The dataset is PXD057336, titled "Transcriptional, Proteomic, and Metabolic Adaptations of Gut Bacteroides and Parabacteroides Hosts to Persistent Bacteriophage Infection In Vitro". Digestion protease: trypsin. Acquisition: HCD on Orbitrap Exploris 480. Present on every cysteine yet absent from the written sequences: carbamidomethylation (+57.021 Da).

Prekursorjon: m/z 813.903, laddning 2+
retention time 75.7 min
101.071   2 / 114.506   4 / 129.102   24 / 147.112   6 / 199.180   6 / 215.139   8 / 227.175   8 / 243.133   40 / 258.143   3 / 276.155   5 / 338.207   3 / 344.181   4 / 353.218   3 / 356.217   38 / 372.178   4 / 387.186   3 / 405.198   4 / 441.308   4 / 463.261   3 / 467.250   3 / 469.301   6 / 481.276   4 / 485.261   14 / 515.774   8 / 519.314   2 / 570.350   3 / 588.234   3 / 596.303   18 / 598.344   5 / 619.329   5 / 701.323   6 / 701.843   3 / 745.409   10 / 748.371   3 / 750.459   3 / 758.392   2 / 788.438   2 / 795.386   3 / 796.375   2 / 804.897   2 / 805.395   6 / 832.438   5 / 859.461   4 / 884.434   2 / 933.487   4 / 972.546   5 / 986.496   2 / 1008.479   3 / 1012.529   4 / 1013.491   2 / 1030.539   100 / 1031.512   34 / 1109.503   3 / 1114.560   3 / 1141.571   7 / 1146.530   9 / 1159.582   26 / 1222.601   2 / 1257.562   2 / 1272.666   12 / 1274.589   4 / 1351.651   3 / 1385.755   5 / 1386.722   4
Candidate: [-17.0265]-QLKQDPWETIEEK 99%
Mods: cyclisation to pyroglutamate on the N-terminus
Monoisotopic mass: 1625.7937 Da
Share of listed intensity explained: 31%
Bond coverage: 10 of 12
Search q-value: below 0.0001
Annotation: 101.071: imm. Q; 129.102: y_1-H2O; 147.112: y_1; 258.143: y_2-H2O; 276.155: y_2; 344.181: internal ETI; 353.218: b_3; 372.178: internal IEE; 387.186: y_3-H2O; 405.198: y_3; 463.261: b_4-H2O; 481.276: b_4; 596.303: b_5; 619.329: y_5; 701.843: y_11++; 748.371: y_6; 758.392: y_12++; 804.897: precursor-H2O++; 805.395: precursor-NH3++; 1008.479: b_8; 1013.491: y_8-H2O; 1031.512: y_8; 1146.530: y_9; 1222.601: b_10; 1257.562: y_10-NH3; 1274.589: y_10; 1351.651: b_11
Looks chimeric with: IELLEPTSPESTIAK (2+), giving 243.133: b_2; 356.217: b_3; 469.301: b_4; 519.314: y_5; 598.344: b_5; 745.409: y_7; 832.438: y_8; 933.487: y_9; 1030.539: y_10; 1159.582: y_11; 1272.666: y_12; 1385.755: y_13